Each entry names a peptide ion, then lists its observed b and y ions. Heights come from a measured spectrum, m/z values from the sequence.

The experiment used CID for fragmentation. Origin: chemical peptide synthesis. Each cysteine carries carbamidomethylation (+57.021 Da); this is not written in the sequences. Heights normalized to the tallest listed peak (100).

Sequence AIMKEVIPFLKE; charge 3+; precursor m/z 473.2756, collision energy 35
185.128	2	b2
317.184	100	y5^2
336.691	2	b6^2
373.726	3	y6^2
389.239	2	y3
393.233	50	b7^2
441.760	3	b8^2
536.308	3	y4
617.349	7	y10^2
633.361	71	y5
635.883	7	b11^2
672.375	34	b6
673.891	2	y11^2
785.459	44	b7

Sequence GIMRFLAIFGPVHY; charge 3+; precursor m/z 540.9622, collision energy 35
171.113	2	b2
182.081	8	y1
258.134	9	y4^2
286.645	8	y5^2
302.153	1	b3
319.140	7	y2
359.707	4	b6^2
360.179	53	y6^2
395.226	21	b7^2
416.721	25	y7^2
418.208	3	y3
452.240	48	y8^2
458.254	7	b4
508.782	6	y9^2
515.261	55	y4
525.302	46	b9^2
553.813	13	b10^2
572.283	100	y5
602.339	2	b11^2
605.323	3	b5
651.873	2	b12^2
718.407	19	b6
719.351	100	y6
720.403	51	b13^2
725.887	35	y12^2
789.444	30	b7
832.435	8	y7
902.528	38	b8
903.472	21	y8
1049.596	3	b9
1106.618	2	b10

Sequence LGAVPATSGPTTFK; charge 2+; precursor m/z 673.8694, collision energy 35
242.150	17	b3
341.218	26	b4
503.764	27	y10^2
509.308	2	b6
553.298	9	y11^2
593.329	2	y5
610.356	2	b7
650.351	6	y6
697.388	3	b8
737.383	5	y7
838.430	5	y8
909.468	3	y9
1006.520	100	y10
1053.557	1	b12
1105.589	1	y11